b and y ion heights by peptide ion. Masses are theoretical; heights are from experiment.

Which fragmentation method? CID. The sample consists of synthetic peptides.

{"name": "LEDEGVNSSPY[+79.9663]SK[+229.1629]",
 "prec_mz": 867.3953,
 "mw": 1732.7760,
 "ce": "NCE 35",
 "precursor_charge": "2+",
 "mz": [358.161,376.276,463.308,487.203,489.231,544.225,546.252,595.786,624.297,643.293,688.818,746.332,757.336,803.390,810.853,844.368,890.422,931.400,977.454,1091.497,1190.566,1247.587,1271.483,1358.515,1376.630],
 "intensity": [50,190,80,60,20,30,30,30,60,120,40,150,120,999,220,290,320,140,180,300,50,80,10,30,10],
 "ion": ["b3","y1","y2","b4","y6(2+)","b5","y7(2+)","y8(2+)","y9(2+)","b6","y10(2+)","y11(2+)","b7","y4","y12(2+)","b8","y5","b9","y6","y7","y8","y9","b11","b12","y10"]}

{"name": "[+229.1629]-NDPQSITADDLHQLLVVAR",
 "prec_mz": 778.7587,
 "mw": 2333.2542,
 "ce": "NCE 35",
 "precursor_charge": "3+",
 "mz": [246.156,344.213,345.224,399.763,444.293,459.240,468.293,524.835,556.293,557.377,670.461,684.351,725.904,771.383,782.446,798.520,825.962,832.908,884.468,889.992,935.578,938.518,945.992,985.515,996.031,1045.060,1048.663,1056.552,1163.690,1171.579,1278.716,1286.606,1349.754,1399.690,1450.801,1536.749,1650.917],
 "intensity": [40,110,190,10,260,999,10,180,50,410,729,260,190,60,60,879,70,390,330,270,579,470,270,260,450,160,120,60,90,190,140,360,100,370,130,10,20],
 "ion": ["y2","b1","y3","y7(2+)","y4","b2","y8(2+)","y9(2+)","b3","y5","y6","b4","y13(2+)","b5","y14(2+)","y7","y15(2+)","b13(2+)","b6","y16(2+)","y8","y17(2+)","b15(2+)","b7","y18(2+)","b17(2+)","y9","b8","y10","b9","y11","b10","y12","b11","y13","b12","y15"]}

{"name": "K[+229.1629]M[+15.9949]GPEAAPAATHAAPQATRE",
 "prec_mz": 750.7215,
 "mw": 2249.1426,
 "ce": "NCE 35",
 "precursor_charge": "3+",
 "mz": [465.749,490.749,505.301,541.273,549.794,576.791,585.313,604.305,635.837,659.375,660.836,696.355,701.358,704.366,731.873,739.885,772.395,775.403,843.432,859.455,873.432,887.959,930.492,974.001,980.491,1081.538,1098.582,1152.576,1169.619,1223.613,1270.666,1320.666],
 "intensity": [154,192,77,115,115,77,38,192,154,230,653,307,999,384,192,384,461,615,423,115,115,38,307,77,230,154,38,77,38,38,38,269],
 "ion": ["b7(2+)","y9(2+)","b2","y10(2+)","b9(2+)","y11(2+)","b10(2+)","y5","b11(2+)","b4","y13(2+)","y14(2+)","y6","b12(2+)","y15(2+)","b13(2+)","y7","b14(2+)","y8","b6","y18(2+)","b16(2+)","b7","b18(2+)","y9","y10","b9","y11","b10","y12","b11","y13"]}

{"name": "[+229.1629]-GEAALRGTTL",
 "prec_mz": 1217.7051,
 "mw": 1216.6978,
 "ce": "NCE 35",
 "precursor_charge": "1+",
 "mz": [416.234,487.271,547.320,558.308,660.404,671.393,731.441,802.478,827.494,884.515,931.521,985.563,1086.610],
 "intensity": [150,210,50,460,40,400,60,999,539,50,40,70,240],
 "ion": ["b2","b3","y5","b4","y6","b5","y7","y8","b6","b7","y9","b8","b9"]}